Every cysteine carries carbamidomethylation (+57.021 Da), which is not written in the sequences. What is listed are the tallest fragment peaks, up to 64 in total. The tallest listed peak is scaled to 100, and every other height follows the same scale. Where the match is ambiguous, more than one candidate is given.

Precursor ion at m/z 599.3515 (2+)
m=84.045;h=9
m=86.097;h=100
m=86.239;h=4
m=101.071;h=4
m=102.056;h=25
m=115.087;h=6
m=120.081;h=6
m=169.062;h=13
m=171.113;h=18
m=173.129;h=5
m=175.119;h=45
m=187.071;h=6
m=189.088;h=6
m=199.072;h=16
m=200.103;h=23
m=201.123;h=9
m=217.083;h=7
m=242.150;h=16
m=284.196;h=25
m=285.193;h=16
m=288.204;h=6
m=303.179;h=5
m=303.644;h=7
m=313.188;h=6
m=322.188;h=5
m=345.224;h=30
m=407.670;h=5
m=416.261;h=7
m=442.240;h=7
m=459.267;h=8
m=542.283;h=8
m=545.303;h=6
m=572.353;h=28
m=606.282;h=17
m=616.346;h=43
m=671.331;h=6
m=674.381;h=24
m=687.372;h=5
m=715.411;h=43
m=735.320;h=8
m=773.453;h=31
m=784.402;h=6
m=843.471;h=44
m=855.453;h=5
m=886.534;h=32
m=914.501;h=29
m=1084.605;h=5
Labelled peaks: 175.119 is y1, 303.179 is y3, 416.261 is y4, 545.303 is y5, 616.346 is y6, 715.411 is y7, 843.471 is y8, 914.501 is y9, 1084.605 is y11, 171.113 is b2, 284.196 is b3, 200.103 is int. AQ, 242.150 is int. GLA, 313.188 is int. LAQ, 84.045 is imm. E-H2O, 86.097 is imm. L/I, 101.071 is imm. Q, 102.056 is imm. E
Best hit: LGLAQVAEIGAR - very high, 99%
Formula: C52H92N16O16
Theoretical neutral mass: 1196.6877 Da
Error: +0.6 ppm
Matched intensity: 58%
Cleavages seen: 10 of 11
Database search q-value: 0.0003

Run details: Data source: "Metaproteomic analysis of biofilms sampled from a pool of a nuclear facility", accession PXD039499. Protease: trypsin. Tandem mass spectra were obtained on Q Exactive HF.